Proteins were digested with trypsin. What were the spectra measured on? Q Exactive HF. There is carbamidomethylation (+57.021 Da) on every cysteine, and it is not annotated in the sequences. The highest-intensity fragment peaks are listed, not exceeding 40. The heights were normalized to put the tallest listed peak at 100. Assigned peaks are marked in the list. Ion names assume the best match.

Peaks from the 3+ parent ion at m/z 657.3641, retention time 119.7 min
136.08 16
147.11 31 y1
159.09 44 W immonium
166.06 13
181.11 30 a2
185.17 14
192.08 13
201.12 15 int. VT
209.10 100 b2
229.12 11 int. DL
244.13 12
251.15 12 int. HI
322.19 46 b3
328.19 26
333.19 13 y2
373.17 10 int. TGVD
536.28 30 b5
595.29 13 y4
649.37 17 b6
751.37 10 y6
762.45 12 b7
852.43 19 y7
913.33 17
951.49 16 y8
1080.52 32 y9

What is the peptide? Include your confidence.
AHIVDLIKEVTGVDFWK
P(correct): 99%
Close rivals: -